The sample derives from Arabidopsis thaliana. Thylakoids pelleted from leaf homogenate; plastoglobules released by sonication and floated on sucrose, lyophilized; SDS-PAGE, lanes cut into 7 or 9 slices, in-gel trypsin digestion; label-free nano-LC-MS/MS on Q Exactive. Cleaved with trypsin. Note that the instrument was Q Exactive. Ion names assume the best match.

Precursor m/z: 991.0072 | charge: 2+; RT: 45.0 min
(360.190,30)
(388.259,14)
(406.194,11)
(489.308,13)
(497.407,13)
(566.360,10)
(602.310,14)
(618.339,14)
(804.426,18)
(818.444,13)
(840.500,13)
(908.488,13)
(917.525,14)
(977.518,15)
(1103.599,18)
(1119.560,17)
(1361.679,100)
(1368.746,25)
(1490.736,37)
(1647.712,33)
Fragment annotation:
388.26  y4
489.31  y5
618.34  y6
804.43  y7
917.53  y8
1103.60  y9
1361.68  y12
1490.74  y13
360.19  b3-H2O
602.31  b5-H2O
Putative peptide: LTYLEGNSWLWETAGLK (confidence 99%)
Calculated monoisotopic mass: 1979.9993 Da | Mass error: +0.3 ppm | Backbone bonds with an ion: 8 of 16 | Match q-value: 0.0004 | Protein: Metallo-hydrolase/oxidoreductase superfamily protein (T3M22.5, Q9C535) | Taxon: Arabidopsis thaliana | Precursor neutral mass: 1980.000 Da | Order taken from the database: L1-L4, G6-S8, A14-K17